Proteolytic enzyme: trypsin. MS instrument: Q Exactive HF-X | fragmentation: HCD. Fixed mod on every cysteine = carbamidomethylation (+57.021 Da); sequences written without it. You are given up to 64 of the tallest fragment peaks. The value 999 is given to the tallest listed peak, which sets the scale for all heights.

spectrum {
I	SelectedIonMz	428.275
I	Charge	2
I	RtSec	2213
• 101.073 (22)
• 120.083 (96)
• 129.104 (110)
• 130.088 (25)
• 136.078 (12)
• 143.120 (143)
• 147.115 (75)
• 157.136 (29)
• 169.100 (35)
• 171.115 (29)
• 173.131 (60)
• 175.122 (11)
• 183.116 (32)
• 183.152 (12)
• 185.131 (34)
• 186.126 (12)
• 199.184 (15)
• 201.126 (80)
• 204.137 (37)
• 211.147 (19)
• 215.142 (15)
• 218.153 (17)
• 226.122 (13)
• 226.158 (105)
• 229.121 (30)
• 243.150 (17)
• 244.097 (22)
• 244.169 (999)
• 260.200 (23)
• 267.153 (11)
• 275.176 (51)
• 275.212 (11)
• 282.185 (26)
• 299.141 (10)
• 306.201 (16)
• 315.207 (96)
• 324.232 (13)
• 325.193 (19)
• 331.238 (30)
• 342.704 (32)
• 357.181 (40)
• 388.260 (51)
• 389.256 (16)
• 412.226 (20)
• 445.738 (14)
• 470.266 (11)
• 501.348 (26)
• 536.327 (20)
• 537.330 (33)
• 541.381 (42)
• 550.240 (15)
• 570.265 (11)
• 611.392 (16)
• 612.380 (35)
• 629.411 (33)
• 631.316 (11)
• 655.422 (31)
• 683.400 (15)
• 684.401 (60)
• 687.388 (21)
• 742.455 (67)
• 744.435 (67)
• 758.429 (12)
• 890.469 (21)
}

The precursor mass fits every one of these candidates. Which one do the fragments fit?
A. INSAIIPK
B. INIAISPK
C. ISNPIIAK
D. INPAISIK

Answer: C

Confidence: 0.99
Explained peaks: 129.104 [y(1)-H2O] | 130.088 [y(1)-NH3] | 147.115 [y(1)] | 173.131 [a(2)] | 183.116 [b(2)-H2O] | 201.126 [b(2)] | 218.153 [y(2)] | 331.238 [y(3)] | 412.226 [b(4)] | 541.381 [y(5)] | 655.422 [y(6)] | 742.455 [y(7)]
Likely interfering peptide: LDQILAGK, charge 2, m/z 429.27; its peaks: 204.137 [y(2)] | 229.121 [b(2)] | 275.176 [y(3)] | 357.181 [b(3)] | 388.260 [y(4)] | 470.266 [b(4)] | 501.348 [y(5)] | 744.435 [y(7)]